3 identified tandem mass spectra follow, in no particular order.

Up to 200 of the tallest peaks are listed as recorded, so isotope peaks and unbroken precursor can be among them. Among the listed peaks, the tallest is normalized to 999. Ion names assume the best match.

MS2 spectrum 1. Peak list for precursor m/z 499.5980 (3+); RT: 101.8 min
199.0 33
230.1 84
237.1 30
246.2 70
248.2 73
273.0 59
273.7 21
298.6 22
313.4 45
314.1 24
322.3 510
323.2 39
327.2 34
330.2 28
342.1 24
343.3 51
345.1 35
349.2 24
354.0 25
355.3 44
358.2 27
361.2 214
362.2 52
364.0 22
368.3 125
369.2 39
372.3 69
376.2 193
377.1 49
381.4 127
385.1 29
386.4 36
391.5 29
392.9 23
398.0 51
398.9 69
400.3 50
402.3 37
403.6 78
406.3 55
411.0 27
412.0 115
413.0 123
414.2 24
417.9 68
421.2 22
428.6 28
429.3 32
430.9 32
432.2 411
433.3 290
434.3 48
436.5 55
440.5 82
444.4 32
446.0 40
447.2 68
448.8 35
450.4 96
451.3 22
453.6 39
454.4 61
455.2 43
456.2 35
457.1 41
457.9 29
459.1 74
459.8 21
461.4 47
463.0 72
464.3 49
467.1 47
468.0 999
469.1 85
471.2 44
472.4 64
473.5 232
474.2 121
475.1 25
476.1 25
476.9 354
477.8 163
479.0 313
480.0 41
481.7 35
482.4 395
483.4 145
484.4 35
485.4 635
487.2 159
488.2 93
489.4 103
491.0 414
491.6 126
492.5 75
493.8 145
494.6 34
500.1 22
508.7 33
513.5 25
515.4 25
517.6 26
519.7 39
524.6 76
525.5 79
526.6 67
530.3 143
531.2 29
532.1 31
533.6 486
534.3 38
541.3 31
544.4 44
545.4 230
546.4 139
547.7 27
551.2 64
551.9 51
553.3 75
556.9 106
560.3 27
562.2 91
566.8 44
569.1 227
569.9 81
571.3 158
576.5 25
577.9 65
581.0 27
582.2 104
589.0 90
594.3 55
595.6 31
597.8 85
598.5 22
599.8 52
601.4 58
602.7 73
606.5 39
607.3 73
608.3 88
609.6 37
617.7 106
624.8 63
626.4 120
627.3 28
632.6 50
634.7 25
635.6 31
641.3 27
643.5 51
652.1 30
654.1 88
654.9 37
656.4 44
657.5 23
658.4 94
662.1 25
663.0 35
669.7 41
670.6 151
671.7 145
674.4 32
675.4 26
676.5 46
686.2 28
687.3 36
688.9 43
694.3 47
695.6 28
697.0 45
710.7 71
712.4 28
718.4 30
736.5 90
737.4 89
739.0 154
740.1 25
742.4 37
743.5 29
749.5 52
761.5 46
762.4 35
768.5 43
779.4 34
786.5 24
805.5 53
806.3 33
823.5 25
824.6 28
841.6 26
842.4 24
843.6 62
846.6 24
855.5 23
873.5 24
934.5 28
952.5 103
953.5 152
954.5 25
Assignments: [(361.2, "y_3"), (362.2, "y_3 13C"), (381.4, "y_7^2+"), (432.2, "y_4"), (468.0, "b_6-18^2+"), (476.9, "b_6^2+"), (493.8, "p-18^3+"), (533.6, "b_7^2+"), (545.4, "y_5"), (569.1, "b_8^2+"), (607.3, "b_3"), (626.4, "b_9^2+"), (736.5, "b_4"), (952.5, "b_6")]
Possible peptides:
1) [TMT6plex]-TLYESELADAR (0.90)
Modifications: a TMT 6/10/11-plex tag on the N-terminus | Species: Mus musculus | Stretches of unproven order: T1-Y3, S5-E6, A10-R11

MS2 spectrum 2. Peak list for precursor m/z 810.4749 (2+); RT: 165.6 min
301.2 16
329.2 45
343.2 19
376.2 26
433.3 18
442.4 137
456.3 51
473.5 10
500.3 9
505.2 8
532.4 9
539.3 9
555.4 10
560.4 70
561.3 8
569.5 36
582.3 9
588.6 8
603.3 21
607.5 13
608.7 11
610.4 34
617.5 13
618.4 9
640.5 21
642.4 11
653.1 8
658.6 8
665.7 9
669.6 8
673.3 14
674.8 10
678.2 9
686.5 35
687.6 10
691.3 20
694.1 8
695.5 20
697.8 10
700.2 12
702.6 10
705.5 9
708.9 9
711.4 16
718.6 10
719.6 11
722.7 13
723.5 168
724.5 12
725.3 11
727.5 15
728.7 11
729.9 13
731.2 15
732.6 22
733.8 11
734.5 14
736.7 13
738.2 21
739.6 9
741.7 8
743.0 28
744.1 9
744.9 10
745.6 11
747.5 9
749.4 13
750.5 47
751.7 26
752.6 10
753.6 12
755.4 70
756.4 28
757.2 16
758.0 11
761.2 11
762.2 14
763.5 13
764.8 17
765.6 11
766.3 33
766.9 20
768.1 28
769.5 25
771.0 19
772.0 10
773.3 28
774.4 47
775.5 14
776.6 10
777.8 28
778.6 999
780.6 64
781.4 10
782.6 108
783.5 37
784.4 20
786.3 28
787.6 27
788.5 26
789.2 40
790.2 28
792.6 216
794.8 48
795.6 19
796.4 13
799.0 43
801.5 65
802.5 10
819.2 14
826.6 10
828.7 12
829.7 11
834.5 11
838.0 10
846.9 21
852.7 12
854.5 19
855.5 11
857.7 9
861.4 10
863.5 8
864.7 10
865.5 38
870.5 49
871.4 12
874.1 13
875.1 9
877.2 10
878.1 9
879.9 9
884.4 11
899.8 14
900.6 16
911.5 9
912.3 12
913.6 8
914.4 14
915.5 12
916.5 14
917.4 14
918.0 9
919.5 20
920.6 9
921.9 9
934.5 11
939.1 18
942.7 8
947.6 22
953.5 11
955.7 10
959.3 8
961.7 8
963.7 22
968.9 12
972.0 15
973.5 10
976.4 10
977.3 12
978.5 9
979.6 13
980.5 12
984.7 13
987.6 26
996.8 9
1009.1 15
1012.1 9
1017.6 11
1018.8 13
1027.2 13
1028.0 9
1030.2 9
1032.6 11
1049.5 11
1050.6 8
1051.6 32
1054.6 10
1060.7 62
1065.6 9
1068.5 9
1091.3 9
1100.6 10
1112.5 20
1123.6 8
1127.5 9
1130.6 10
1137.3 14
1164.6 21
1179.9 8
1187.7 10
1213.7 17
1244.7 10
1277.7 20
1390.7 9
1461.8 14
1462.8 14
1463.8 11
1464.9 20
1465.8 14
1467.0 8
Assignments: [(376.2, "y_1"), (456.3, "b_2"), (569.5, "b_3"), (603.3, "y_4"), (640.5, "b_4"), (750.5, "y_5"), (751.7, "y_5 13C"), (755.4, "b_5"), (756.4, "b_5 13C"), (801.5, "p-18^2+"), (865.5, "y_6"), (870.5, "b_6"), (871.4, "b_6 13C"), (1051.6, "y_8"), (1164.6, "y_9")]
Possible peptides:
1) [TMT6plex]-LLLADDM[Oxidation]GLGK[TMT6plex] (0.90)
Modifications: a TMT 6/10/11-plex tag on the N-terminus, oxidation on M7 and a TMT 6/10/11-plex tag on K11 | Species: Mus musculus | Stretches of unproven order: L1-L2, G8-G10

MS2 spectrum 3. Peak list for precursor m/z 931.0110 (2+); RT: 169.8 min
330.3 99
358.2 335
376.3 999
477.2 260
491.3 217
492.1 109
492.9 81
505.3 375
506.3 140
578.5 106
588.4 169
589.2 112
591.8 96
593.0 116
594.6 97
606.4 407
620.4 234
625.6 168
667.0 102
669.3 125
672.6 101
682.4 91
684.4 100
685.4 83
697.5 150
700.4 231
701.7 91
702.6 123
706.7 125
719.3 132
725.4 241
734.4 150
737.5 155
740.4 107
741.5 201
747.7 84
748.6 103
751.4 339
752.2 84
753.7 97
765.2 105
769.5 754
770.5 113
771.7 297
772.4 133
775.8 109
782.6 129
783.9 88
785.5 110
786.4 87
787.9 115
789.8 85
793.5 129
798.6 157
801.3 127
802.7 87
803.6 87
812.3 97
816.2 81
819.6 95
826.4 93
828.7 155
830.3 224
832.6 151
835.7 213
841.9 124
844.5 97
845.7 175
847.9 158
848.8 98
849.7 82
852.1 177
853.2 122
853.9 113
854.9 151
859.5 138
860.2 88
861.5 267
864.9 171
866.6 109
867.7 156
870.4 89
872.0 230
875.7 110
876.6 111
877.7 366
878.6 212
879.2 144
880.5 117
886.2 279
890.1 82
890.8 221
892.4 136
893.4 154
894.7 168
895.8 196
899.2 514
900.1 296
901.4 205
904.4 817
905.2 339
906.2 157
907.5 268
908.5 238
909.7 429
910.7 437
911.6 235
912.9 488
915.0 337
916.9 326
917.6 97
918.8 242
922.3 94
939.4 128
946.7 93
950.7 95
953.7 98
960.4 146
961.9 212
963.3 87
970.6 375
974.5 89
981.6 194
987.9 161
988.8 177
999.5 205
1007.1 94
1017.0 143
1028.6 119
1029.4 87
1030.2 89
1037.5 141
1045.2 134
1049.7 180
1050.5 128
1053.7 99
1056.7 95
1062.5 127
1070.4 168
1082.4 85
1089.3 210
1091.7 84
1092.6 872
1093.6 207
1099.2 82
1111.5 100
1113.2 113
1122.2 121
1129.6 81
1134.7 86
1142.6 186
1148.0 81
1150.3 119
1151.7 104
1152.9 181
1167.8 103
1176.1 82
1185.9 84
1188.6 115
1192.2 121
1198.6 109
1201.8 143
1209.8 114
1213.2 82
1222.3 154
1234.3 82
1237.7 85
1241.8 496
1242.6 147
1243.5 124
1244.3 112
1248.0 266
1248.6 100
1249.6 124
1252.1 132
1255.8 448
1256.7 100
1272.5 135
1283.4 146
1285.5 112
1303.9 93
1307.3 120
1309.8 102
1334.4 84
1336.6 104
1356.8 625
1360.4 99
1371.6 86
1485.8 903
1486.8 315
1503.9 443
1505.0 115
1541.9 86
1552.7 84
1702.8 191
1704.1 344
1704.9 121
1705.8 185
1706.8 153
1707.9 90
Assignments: [(330.3, "a_1"), (358.2, "b_1"), (376.3, "y_1"), (491.3, "y_2"), (505.3, "b_2"), (506.3, "b_2 13C"), (588.4, "b_3-18"), (606.4, "b_3"), (620.4, "y_3"), (741.5, "a_4"), (751.4, "b_4-18"), (769.5, "b_4"), (770.5, "b_4 13C"), (832.6, "y_5"), (922.3, "p-18^2+"), (1092.6, "y_7"), (1093.6, "y_7 13C"), (1241.8, "b_8"), (1242.6, "b_8 13C"), (1255.8, "y_8"), (1256.7, "y_8 13C"), (1356.8, "y_9"), (1485.8, "b_10"), (1486.8, "b_10 13C"), (1503.9, "y_10"), (1505.0, "y_10 13C")]
Possible peptides:
1) [TMT6plex]-QFTYYPLVEDK[TMT6plex] (0.99)
Modifications: a TMT 6/10/11-plex tag on the N-terminus and a TMT 6/10/11-plex tag on K11 | Species: Mus musculus | Stretches of unproven order: Y5-P6, L7-V8

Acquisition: The sample comes from Mus musculus. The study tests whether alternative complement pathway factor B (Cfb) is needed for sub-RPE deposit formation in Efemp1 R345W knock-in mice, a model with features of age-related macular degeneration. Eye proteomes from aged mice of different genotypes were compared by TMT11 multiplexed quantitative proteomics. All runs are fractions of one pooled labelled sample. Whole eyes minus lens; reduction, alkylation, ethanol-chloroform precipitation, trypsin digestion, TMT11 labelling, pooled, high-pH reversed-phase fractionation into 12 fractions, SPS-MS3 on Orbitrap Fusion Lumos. Digestion was done with trypsin. Data were collected with CID fragmentation on Orbitrap Fusion Lumos. MS2 resolution: low (0.5 m/z tolerance).